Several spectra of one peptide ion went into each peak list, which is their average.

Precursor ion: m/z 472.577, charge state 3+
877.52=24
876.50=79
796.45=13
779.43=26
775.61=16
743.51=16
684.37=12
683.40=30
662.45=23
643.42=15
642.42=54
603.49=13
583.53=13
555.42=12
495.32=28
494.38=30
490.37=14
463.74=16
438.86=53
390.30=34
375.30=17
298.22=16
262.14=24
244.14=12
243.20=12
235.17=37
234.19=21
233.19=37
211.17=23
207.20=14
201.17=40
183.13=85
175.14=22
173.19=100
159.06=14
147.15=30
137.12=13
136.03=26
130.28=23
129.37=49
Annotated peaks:
y1 +K 147.15
y2 +S 234.19
y5 +SSS 495.32
y6 +F 642.42
y7 +H 779.43
y7++ 390.30
y8 +P 876.50
y8++ 438.86
y11++ +SIE 603.49
b2 +PL 211.17
b3 +S 298.22
a2 183.13
y6 iso1 643.42
y8 iso1 877.52
Candidates, best first:
  PLSIEPHFSSSSK 0.99
PTMs: none | Calculated monoisotopic mass: 1414.7092 Da | Backbone bonds with an ion: 8 of 12 | Stretches of unproven order: P1-L2, I4-E5

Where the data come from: Sample organism: Zea mays. Fragment ions were generated by HCD. Fragments were measured at unit resolution, so match them within 0.5 m/z.